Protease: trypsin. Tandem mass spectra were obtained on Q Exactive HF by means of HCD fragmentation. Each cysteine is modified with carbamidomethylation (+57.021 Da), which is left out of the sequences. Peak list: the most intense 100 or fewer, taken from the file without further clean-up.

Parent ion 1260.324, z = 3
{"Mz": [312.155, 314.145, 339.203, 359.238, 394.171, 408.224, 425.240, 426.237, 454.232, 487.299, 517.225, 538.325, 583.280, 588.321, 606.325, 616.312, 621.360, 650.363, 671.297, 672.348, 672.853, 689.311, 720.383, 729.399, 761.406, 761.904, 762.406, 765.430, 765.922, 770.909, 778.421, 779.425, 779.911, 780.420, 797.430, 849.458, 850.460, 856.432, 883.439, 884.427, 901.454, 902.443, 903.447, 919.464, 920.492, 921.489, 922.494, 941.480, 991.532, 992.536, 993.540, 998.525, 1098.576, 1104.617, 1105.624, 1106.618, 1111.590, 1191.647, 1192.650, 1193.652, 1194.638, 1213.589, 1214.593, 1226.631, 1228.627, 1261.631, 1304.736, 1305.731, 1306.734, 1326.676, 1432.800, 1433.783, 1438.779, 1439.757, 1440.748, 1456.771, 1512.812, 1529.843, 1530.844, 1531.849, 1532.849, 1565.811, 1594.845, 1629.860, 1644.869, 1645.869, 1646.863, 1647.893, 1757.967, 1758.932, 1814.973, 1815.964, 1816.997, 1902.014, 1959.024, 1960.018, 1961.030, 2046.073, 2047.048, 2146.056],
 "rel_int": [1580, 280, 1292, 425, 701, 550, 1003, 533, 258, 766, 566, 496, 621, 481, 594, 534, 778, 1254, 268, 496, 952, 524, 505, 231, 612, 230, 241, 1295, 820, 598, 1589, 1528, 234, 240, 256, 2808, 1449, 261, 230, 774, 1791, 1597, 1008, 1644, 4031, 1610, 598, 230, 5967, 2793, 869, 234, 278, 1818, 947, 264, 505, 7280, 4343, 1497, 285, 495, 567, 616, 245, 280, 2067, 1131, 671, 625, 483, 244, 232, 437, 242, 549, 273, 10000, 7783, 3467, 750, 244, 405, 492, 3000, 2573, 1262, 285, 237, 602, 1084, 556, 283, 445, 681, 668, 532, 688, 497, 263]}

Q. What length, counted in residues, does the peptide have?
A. 37 residues in total.

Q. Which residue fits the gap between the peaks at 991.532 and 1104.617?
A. Observed difference: 113.085. Matching residue: leucine or isoleucine (L/I). Residue mass: 113.084.

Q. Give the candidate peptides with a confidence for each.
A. QANPAM[+15.9949]KGPIPVDLLTASGSGLDPQISLAAAQYQLAR
Confidence in the match: 0.90
Competing matches: n/a

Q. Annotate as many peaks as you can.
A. internal PVD 312.155, b3 314.145, internal PQI 339.203, y3 359.238, b4-NH3 394.171, internal IPVD 425.240, internal PQIS 426.237, internal LDPQ 454.232, y4 487.299, internal PVDLL 538.325, y5 650.363, y14^2 765.430, y6 778.421, y6+i 779.425, y7 849.458, y7+i 850.460, y8 920.492, y8+i 921.489, y8+2i 922.494, y9 991.532, y9+i 992.536, y9+2i 993.540, y10 1104.617, y10+i 1105.624, y10+2i 1106.618, y11 1191.647, y11+i 1192.650, y11+2i 1193.652, y12 1304.736, y12+i 1305.731, y12+2i 1306.734, y13 1432.800, b30-H2O^2 1456.771, y14-NH3 1512.812, y14 1529.843, y14+i 1530.844, y14+2i 1531.849, y14+3i 1532.849, y15 1644.869, y15+i 1645.869, y15+2i 1646.863, y16 1757.967, y17 1814.973, y17+i 1815.964, y18 1902.014, y19 1959.024, y19+i 1960.018, y19+2i 1961.030, y20 2046.073

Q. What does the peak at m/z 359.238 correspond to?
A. m/z 359.238 represents y3, namely the last 3 residues (LAR), charge 1+.

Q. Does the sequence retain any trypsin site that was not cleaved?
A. Number missed: 1, directly after K7.

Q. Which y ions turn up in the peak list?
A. y3, y4, y5, y6, y7, y8, y9, y10, y11, y12, y13, y14, y15, y16, y17, y18, y19 and y20.

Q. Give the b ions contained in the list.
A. b3.